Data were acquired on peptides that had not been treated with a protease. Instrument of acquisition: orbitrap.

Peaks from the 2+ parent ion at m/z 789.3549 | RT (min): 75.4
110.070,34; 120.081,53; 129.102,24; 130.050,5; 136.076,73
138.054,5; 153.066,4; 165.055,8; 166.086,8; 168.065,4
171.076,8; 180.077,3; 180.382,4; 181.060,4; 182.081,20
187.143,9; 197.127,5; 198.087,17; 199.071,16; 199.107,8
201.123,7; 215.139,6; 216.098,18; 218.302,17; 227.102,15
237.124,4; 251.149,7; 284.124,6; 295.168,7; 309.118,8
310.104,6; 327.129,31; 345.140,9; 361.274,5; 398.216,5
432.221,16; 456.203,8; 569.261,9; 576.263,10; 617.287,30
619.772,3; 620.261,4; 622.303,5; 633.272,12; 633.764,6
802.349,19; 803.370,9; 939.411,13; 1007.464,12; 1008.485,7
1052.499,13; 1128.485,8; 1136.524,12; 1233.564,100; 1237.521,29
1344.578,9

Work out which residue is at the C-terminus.
Tyrosine, written Y.

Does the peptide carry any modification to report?
Nope.

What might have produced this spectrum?
QSEPEGFSHFHLY (prob. 0.99)

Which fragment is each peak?
H immonium (110.070) | F immonium (120.081) | Y immonium (136.076) | y1 (182.081) | b2-18 (198.087) | b2-17 (199.071) | internal-EP-28 (199.107) | b2 (216.098) | internal-EP (227.102) | internal-HL (251.149) | internal-PEG (284.124) | y2 (295.168) | b3-18 (327.129) | b3 (345.140) | internal-FHL (398.216) | y3 (432.221) | y10^2 (617.287) | b11-18^2 (633.272) | b11-17^2 (633.764) | y6 (803.370) | y8 (1007.464) | b10-18 (1128.485) | y9 (1136.524) | y10 (1233.564) | y11-18 (1344.578)

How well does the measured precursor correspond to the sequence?
Taking 789.3546 as the calculated m/z, the error equals +0.4 ppm.

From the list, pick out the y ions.
y1, y2, y3, y6, y8, y9 and y10.

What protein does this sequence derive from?
TBC1 domain family member 22B (TBC1D22B, Q9NU19), residues 431 to 443.